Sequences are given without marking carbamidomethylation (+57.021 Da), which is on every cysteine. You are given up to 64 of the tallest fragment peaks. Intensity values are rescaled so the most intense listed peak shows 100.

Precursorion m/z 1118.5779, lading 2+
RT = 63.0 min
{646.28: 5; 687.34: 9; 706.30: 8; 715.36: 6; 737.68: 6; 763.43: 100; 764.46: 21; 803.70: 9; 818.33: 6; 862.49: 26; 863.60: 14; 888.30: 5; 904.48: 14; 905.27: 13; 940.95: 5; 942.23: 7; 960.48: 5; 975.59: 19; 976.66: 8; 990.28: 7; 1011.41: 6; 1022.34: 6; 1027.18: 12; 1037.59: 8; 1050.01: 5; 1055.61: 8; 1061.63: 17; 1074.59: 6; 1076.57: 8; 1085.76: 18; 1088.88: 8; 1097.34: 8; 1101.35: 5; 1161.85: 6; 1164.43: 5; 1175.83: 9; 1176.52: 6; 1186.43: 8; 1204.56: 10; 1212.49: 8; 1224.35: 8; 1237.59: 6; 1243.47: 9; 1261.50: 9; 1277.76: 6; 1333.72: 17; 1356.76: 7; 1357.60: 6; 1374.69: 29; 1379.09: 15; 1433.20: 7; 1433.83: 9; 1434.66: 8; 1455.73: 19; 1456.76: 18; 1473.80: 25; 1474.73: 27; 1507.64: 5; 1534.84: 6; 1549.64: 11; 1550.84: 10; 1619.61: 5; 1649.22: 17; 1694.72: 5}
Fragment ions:
mz,ion
687.34,b7
706.30,y6
763.43,y7
764.46,y7 isotope
862.49,y8
863.60,y8 isotope
942.23,b10-H2O
960.48,b10
975.59,y9
976.66,y9 isotope
1061.63,b11 or y20^2+
1088.88,y10
1175.83,y11
1243.47,b13-H2O
1261.50,b13
1333.72,y13
1356.76,b14-H2O
1357.60,b14-H2O isotope
1374.69,b14
1455.73,b15-H2O
1456.76,b15-H2O isotope
1473.80,b15
1474.73,b15 isotope
1549.64,y15
Best hit: GGCEAIVDTGTSLLVGPVEEVK(+6.02)
Certainty: secure, 99%
Close rivals: none close
Modified residues: a heavy SILAC label on K22; Chemical formula: C89[13C]6H160N24O35S; Calculated mass: 2235.1400 Da; Matched intensity: 57%; Cleavages seen: 9 of 21; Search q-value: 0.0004; Residues the ladder does not order: G1-V7, D8-T9, P17-K22

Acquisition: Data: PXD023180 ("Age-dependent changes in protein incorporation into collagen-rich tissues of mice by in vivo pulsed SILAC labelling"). The sample was sourced from Mus musculus. Sample details: treatment: pulsed SILAC heavy lysine diet. The protease here was trypsin. Note that fragmentation was by CID. MS2 resolution: low (0.5 m/z tolerance).